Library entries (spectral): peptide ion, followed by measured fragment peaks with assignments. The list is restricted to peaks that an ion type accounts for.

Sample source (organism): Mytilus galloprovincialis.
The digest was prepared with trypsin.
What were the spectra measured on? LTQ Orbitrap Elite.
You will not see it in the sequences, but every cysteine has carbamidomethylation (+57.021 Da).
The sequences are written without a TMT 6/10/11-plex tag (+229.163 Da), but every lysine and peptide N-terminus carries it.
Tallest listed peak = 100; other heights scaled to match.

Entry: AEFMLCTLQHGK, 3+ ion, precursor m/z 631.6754
101.0704	7	imm Q
104.0529	14	imm M
110.0712	46	imm H
120.0807	14	imm F
133.0430	15	imm C(cam)
230.1702	44	cleaved tag
234.0908	4	int. CT-CO
262.0854	2	int. CT
273.2118	4	a1
301.2070	6	b1
376.2763	20	y1
402.2549	5	a2
430.2487	19	b2
433.2972	68	y2
549.3230	6	a3
570.3550	50	y3
577.3180	64	b3
680.3620	9	a4
681.3897	15	y4-NH3
698.4128	11	y4
708.3590	100	b4
793.4484	10	a5
811.4972	6	y5
821.4420	58	b5
912.5432	3	y6
953.4761	12	a6
981.4747	16	b6
1054.5208	7	a7
1064.5023	8	b7-H2O
1082.5193	27	b7
1195.6045	6	b8
Match probability: 0.99

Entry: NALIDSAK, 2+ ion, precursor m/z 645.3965
230.1693	100	cleaved tag
316.2175	7	a1
344.2117	15	b1
376.2744	32	y1
387.2548	8	a2
415.2483	32	b2
447.3126	5	y2
528.3309	18	b3
534.3436	16	y3
641.4183	8	b4
649.3711	14	y4
756.4428	22	b5
762.4520	13	y5
946.5701	9	y7
Match probability: 0.99

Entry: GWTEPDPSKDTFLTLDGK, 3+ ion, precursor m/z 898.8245
159.0912	8	imm W
230.1699	57	cleaved tag
287.1915	17	b1
376.2749	9	y1
433.2963	50	y2
473.2697	12	b2
531.2933	6	y3-NH3
542.3494	4	int. PSK
574.3181	14	b3
661.4080	11	y4
675.3621	12	a4
685.3510	5	b4-H2O
703.3610	44	b4
762.4500	16	y5
875.5333	14	y6
915.4414	100	b6
1022.6000	10	y7
1123.6517	23	y8
1238.6802	9	y9
1347.7285	12	prec^2
Match probability: 0.99

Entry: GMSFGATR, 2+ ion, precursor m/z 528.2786
112.0863	5	imm R-NH3
120.0805	21	imm F
157.1086	5	y1-H2O
158.0920	19	y1-NH3
175.1186	61	y1
230.1130	4	int. GAT
230.1698	64	cleaved tag
259.1397	23	y2-NH3
259.1966	4	a1
276.1661	6	y2
287.1901	14	b1
292.1286	5	int. SFG
330.1769	4	y3-NH3
347.2038	4	y3
387.1989	4	y4-NH3
390.2368	9	a2
404.2247	7	y4
418.2314	14	b2
477.2670	11	a3
487.2505	5	b3-H2O
505.2634	50	b3
534.2668	10	y5-NH3
551.2938	4	y5
624.3385	14	a4
638.3232	18	y6
652.3301	17	b4
681.3569	9	a5
709.3523	100	b5
752.3947	40	a6
780.3890	44	b6
1055.5481	60	prec
Match probability: 0.99